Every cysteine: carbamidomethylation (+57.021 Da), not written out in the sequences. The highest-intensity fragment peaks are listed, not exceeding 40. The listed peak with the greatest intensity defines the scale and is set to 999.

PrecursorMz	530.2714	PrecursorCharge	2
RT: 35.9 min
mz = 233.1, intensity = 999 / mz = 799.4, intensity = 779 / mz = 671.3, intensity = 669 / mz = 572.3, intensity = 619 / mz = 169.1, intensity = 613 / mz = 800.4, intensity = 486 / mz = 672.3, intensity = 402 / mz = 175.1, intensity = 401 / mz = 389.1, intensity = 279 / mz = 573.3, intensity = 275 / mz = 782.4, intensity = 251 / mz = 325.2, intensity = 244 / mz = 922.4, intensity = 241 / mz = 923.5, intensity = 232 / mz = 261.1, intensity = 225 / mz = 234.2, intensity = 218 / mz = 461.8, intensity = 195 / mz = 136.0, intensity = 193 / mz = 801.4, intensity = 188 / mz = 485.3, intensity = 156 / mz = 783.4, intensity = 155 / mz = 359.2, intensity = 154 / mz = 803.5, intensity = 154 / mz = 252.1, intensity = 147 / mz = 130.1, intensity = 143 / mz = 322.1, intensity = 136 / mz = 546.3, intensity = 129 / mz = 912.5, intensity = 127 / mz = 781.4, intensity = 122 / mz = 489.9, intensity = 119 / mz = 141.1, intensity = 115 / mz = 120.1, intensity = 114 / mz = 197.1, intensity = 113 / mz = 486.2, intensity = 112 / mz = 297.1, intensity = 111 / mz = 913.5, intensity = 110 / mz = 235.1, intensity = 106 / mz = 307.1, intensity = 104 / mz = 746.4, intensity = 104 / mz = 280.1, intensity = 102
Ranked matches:
1. M(+15.99)LQVSYFR | 0.99
Bonds covered: 7 of 7
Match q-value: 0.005
Observed mass: 1058.528 Da
Identified fragments:
233.1 → a(2)
799.4 → y(6)
671.3 → y(5)
572.3 → y(4)
800.4 → y(6) M+1
175.1 → y(1)
389.1 → b(3)
573.3 → y(4) M+1
782.4 → y(6)-NH3
261.1 → b(2)
136.0 → Imm-Y
485.3 → y(3)
783.4 → y(6)-NH3 M+1
322.1 → y(2)
912.5 → y(7)
781.4 → y(6)-H2O
120.1 → Imm-F

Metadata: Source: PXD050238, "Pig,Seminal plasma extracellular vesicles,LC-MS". Organism of origin: Sus scrofa domesticus. The sample: strain: Yorkshire; material: seminal plasma extracellular vesicles; extract: ultracentrifugation-isolated vesicles, urea lysis, FASP trypsin digest. Enzyme used for proteolysis: trypsin. Fragmentation by HCD; spectra measured on Orbitrap Fusion. MS2 resolution: low (0.5 m/z tolerance).